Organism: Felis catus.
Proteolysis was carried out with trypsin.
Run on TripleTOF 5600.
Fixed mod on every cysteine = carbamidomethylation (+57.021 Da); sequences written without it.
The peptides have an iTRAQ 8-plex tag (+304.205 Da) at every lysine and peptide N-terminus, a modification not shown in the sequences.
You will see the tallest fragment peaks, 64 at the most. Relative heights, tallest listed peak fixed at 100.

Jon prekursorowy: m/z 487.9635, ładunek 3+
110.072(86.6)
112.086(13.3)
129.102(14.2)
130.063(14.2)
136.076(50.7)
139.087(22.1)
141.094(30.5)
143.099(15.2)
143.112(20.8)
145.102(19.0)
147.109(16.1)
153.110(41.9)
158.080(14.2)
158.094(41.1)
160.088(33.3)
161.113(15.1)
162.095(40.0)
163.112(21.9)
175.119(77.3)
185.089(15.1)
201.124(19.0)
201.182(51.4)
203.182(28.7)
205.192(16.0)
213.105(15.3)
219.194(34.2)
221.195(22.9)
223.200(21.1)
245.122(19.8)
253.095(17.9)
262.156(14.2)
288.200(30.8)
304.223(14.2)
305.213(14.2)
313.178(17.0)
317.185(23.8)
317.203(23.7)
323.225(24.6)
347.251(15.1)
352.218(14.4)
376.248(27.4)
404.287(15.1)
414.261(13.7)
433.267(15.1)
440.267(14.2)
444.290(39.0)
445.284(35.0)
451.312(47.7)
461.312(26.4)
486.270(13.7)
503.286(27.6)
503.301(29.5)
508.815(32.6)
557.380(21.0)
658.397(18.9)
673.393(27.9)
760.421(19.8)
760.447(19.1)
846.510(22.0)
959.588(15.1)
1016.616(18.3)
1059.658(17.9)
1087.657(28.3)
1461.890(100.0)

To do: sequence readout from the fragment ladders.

Precursor m/z 487.9635, charge 3+, neutral mass 1460.869 Da.

Beginning at water plus a proton (19.018), read the y ions from the C-terminus:
y1 175.119: +156.101 = R
y? 503.301: +328.182 = a gap of unknown composition
y? 673.393: +170.092 = perhaps A + V, or G + L/I (order unknown)
y? 760.421: +87.028 = S
Whole peptide (MH+) minus the last y ion: 701.45 = a gap of unknown composition

b series | from N-terminus | start H+ (1.007):
b1 461.312: +460.305 = R with the terminal +304.21
b? 846.510: +385.198 = a gap of unknown composition
b? 959.588: +113.078 = L/I
b? 1016.616: +57.028 = G
b? 1087.657: +71.041 = A
Delta mass, final b ion to full peptide (MH+ minus water): 356.21 = a gap of unknown composition

Given the precursor mass, the b ion at 461.312 and the y ion at 760.421 break bonds that are 241.15 apart: perhaps L/I + Q (order unknown)
Given the precursor mass, the b ion at 846.510 and the y ion at 673.393 break bonds that are 57.02 apart: G
Given the precursor mass, the b ion at 1087.657 and the y ion at 175.119 break bonds that are 200.11 apart: perhaps L/I + S, or T + V (order unknown)

Together the steps give R(241.15 Da)SGLGA(200.11 Da)R, with each open stretch written as its mass. L = Leu or Ile.

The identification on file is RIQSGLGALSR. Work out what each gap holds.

241.15: IQ, 241.143 by calculation
200.11: LS, 200.116 by calculation
Whole peptide: calculated 1460.873 Da, measured 1460.869.

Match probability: 0.99
Ions assigned: {"immonium R-NH3": 112.086, "y1-NH3": 158.094, "y1": 175.119, "y2-NH3": 245.122, "tag ion": 305.213, "b1": 461.312, "y5-NH3": 486.270, "y5": 503.301, "b7²⁺": 508.815, "b2-NH3": 557.380, "y7": 673.393, "y8": 760.421, "b5": 846.510, "b6": 959.588, "b7": 1016.616, "a8": 1059.658, "b8": 1087.657}